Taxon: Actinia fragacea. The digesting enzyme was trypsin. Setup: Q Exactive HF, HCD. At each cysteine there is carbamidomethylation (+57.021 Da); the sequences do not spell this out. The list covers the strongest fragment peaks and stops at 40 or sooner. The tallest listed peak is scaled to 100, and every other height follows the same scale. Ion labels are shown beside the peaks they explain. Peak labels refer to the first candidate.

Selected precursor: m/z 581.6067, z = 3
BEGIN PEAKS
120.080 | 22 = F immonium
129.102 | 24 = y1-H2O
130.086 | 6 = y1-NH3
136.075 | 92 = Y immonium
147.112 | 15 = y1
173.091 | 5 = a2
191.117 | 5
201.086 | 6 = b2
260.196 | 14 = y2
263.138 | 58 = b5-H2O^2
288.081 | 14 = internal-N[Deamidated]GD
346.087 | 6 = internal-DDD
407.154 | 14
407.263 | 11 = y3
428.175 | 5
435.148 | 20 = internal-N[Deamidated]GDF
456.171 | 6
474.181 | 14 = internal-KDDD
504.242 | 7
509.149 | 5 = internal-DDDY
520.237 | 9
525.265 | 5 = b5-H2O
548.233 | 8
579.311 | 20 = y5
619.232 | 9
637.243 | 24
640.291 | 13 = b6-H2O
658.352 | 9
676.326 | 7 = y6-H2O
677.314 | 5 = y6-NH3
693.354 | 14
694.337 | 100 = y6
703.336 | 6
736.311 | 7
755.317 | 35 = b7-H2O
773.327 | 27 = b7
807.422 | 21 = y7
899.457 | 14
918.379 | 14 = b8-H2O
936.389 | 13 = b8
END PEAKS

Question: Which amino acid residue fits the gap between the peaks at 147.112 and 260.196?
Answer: A gap of 113.084 fits leucine or isoleucine (L/I), residue mass 113.084.

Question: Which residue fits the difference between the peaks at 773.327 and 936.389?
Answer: Gap 163.062: tyrosine (Y), residue mass 163.063.

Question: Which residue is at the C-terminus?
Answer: K (lysine).

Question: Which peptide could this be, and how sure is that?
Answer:
1. EAVKDDDYLN[Deamidated]GDFIK (prob. 98%)

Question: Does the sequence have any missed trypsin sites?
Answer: The peptide has 1, after K4.